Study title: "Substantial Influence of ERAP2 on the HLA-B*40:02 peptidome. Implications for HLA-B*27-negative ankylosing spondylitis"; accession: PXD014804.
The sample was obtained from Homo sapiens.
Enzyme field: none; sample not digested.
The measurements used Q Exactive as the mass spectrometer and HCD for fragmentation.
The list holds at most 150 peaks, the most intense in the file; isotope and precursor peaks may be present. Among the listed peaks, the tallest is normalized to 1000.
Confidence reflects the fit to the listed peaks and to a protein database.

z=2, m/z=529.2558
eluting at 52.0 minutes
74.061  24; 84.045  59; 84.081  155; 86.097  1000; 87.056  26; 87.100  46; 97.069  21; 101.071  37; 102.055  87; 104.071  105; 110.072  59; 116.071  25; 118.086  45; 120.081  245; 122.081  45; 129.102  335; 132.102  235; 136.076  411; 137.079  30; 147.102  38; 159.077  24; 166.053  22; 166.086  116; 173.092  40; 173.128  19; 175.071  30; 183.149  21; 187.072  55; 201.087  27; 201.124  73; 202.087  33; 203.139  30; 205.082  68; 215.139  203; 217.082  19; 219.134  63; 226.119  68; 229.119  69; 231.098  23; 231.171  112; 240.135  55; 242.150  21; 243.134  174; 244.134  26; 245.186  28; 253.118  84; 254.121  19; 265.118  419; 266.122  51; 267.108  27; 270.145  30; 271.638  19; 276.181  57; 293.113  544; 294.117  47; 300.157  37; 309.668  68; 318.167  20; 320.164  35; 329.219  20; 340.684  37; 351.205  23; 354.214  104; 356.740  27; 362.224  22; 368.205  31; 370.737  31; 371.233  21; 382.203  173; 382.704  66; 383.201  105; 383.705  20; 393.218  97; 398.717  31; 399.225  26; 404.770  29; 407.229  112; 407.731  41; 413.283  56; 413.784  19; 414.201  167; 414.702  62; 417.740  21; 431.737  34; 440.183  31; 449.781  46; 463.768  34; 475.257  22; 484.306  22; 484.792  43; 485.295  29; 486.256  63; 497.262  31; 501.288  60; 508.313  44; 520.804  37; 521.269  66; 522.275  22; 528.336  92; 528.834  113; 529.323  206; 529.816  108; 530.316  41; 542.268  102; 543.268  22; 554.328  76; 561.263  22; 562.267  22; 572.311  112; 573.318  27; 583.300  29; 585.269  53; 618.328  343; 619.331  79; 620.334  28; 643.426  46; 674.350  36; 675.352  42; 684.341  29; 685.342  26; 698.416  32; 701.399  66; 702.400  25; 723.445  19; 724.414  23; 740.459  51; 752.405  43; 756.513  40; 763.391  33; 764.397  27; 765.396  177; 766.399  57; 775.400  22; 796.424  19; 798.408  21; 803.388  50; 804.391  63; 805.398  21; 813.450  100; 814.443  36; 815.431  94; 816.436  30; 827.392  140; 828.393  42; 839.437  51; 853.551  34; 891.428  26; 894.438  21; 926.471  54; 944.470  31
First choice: YEFPQKM[Oxidation]V, 99%
Modifications: oxidation on M7 | Elemental formula: C49H72N10O14S | Calculated mass: 1056.4950 Da | Explained intensity: 33% | Bonds covered: 7 of 7 | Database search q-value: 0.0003 | Protein's organism: Homo sapiens | Residues the ladder does not order: none
Assigned peaks:
E-H2O immonium 84.045
K-NH3 immonium 84.081
Q immonium 101.071
E immonium 102.055
y1 118.086
F immonium 120.081
Y immonium 136.076
Y immonium iso1 137.079
y2-CH4SO 201.124
y2 265.118
y2 iso1 266.122
b2 293.113
b2 iso1 294.117
y5²⁺ 309.668
y3-CH4SO 329.219
y6-CH4SO²⁺ 351.205
int(PQK) 354.214
y6²⁺ 383.201
y6²⁺ iso1 383.705
y3 393.218
b3 440.183
y4 521.269
y4 iso1 522.275
y5-CH4SO 554.328
y5 618.328
y5 iso1 619.331
y5 iso2 620.334
y6-CH4SO 701.399
y6-CH4SO iso1 702.400
y6 765.396
y6 iso1 766.399
y7 894.438